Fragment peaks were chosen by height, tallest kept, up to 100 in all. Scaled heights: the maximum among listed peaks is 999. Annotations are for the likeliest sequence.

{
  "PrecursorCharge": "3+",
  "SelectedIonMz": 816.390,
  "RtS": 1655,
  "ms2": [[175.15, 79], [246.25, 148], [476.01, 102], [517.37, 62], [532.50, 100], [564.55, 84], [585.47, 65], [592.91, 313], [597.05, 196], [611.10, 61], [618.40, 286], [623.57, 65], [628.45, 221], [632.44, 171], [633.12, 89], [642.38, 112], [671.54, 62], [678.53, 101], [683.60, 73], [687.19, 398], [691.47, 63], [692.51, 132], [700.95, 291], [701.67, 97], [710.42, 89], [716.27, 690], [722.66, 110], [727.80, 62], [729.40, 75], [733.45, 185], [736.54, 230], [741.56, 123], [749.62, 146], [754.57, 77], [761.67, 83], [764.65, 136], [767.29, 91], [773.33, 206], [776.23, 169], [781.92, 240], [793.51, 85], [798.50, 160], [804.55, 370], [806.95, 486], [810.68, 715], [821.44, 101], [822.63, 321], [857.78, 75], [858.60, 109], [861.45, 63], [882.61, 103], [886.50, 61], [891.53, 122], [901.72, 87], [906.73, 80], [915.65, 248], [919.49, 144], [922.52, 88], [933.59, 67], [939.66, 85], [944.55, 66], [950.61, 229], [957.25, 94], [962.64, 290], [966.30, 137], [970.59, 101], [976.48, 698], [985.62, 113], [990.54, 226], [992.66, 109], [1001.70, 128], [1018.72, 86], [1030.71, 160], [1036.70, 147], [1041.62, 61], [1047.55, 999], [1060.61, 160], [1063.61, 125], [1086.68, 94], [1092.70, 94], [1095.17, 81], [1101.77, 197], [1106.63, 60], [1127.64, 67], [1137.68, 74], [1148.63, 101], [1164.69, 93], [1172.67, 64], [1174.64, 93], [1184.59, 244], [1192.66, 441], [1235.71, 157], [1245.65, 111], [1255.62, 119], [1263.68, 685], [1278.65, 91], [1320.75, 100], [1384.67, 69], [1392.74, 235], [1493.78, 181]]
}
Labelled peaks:
175.15	y1+ +R
246.25	y2+ +A
517.37	y5+ +AAE
618.40	y6+ +T
733.45	y7+ +D
804.55	y8+ +A
976.48	y9+ +D[Carbamidomethyl]
1047.55	y10+ +A
1184.59	y11+ +H
592.91	y11++
1255.62	y12+ +A
628.45	y12++
1384.67	y13+ +E
749.62	y14++ +L
882.61	y16++ +HE
716.27	y19+++ +LRL
754.57	y20+++ +D
821.44	b7+
950.61	b8+ +E
476.01	b8++
1063.61	b9+ +L
532.50	b9++
1192.66	b10+ +E
597.05	b10++
1263.68	b11+ +A
632.44	b11++
700.95	b12++ +H
736.54	b13++ +A
822.63	b14++ +D[Carbamidomethyl]
915.65	b16++ +AD
966.30	b17++ +T
1001.70	b18++ +A
1101.77	b20++ +AE
933.59	b8-NH3+
1174.64	b10-H2O+
1245.65	b11-H2O+
623.57	b11-H2O++
992.66	b18-H2O++
1092.70	b20-H2O++
793.51	a7+
922.52	a8+
1164.69	a10+
810.68	prec-H2O+++
Possible identities:
  EGDLRLHELEAHAD[Carbamidomethyl]ADTAAEAR (tentative)
  EGDLRLHELEAH[Carbamidomethyl]ADADTAAEAR (doubtful)
These differ only in where the modification sits.
Measured neutral mass: 2446.148 Da

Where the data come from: Conditions of this sample: run type: fraction series; organism: Candidatus Nanohaloarchaeum antarcticus with Halorubrum lacusprofundi (enrichment co-culture); material: cells (whole cell protein extract); extract: SDS-PAGE gel slice, in-gel trypsin digest; fraction: gel slice below 52 kDa. The digest was prepared with trypsin. Note that the instrument was Orbitrap Fusion Lumos. The fragment scans are low resolution (about ±0.5 m/z).